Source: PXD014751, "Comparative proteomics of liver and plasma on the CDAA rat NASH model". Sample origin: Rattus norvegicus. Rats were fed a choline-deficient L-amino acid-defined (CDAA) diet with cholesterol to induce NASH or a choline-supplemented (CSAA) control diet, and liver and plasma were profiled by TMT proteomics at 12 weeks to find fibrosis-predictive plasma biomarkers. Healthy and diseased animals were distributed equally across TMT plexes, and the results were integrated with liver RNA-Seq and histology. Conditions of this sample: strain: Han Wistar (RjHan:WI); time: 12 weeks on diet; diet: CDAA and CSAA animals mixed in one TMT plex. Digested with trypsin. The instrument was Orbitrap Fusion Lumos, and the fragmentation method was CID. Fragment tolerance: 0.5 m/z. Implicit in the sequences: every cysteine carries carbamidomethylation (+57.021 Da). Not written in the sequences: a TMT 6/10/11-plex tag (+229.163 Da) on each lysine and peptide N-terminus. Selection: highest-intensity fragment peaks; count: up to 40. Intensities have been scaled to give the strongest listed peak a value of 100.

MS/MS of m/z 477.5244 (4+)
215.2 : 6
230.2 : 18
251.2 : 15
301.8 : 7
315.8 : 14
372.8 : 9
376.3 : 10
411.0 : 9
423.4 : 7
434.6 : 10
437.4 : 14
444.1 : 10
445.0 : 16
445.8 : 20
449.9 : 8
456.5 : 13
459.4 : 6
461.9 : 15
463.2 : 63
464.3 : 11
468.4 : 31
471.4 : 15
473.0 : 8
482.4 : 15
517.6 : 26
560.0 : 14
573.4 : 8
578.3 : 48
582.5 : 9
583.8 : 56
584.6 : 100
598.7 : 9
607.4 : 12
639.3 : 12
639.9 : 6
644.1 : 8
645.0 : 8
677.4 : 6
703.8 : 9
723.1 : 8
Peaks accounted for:
| m/z | ion |
|---|---|
| 376.3 | y(1) +K |
| 463.2 | y(2) +S |
| 578.3 | y(3) +D |
| 677.4 | y(4) +V |
| 582.5 | y(6)^2 +EK |
| 639.3 | y(7)^2 +N |
| 703.8 | y(8)^2 +E |
| 251.2 | b(2)^2 +RD |
| 315.8 | b(3)^2 +E |
| 372.8 | b(4)^2 +N |
| 437.4 | b(5)^2 +E |
| 723.1 | b(8)^2 +KVD |
| 464.3 | y(2) 13C |
Sequences that fit:
- RDENEKVDSK (prob. 0.99)
Chemical formula: C72[13C]12H142N19[15N]3O27 | Calculated monoisotopic mass: 1906.0728 Da | Precursor mass error: -2.3 ppm | Backbone bonds with an ion: 8 of 9 | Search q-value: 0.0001 | Order taken from the database: R1-D2